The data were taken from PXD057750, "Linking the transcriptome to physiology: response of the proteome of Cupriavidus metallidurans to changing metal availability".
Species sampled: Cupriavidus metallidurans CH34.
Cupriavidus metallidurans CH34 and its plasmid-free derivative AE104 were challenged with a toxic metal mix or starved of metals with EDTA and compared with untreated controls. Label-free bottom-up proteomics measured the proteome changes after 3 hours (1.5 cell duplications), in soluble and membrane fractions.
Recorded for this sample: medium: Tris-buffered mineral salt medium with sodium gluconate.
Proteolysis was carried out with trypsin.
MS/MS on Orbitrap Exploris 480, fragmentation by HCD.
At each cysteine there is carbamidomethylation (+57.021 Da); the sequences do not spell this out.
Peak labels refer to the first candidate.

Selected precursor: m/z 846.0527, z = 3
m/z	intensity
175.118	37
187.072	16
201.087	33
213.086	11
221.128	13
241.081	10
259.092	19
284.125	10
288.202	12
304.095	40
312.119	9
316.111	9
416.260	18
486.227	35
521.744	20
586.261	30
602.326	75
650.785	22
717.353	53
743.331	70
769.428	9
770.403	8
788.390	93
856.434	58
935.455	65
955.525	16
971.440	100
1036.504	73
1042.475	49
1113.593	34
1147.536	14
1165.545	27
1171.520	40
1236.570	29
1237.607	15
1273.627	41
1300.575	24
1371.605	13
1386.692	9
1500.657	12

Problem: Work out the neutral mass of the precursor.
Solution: 2535.136 Da, from (m/z − 1.00728) × 3.

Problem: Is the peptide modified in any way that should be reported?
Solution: No modifications to list.

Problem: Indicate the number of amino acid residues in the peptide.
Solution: Residues: 23.

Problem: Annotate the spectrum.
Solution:
y(1)+ +R 175.118
y(2)+ +L 288.202
y(3)+ +Q 416.260
y(5)+ +GE 602.326
y(6)+ +D 717.353
y(7)+ +A 788.390
y(8)+ +F 935.455
y(9)+ +T 1036.504
y(10)+ +E 1165.545
y(11)+ +A 1236.570
b(7)+ 743.331
b(9)+ +ID 971.440
b(9)++ 486.227
b(10)+ +A 1042.475
b(10)++ 521.744
b(11)+ +E 1171.520
b(11)++ 586.261
b(12)+ +E 1300.575
b(12)++ 650.785
b(13)+ +A 1371.605
b(14)+ +E 1500.657
y(10)-H2O+ 1147.536
int. DA 187.072
int. EA 201.087
int. EE-H2O 241.081
int. EE 259.092
int. DAE 316.111

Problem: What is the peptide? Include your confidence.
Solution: RPEASSDIDAEEAETFADGEQLR (99%)

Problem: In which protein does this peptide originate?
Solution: RNA polymerase sigma factor (rpoE, Q1LKM4), residues 93 to 115.

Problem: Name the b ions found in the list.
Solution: b7, b9, b10, b11, b12, b13 and b14.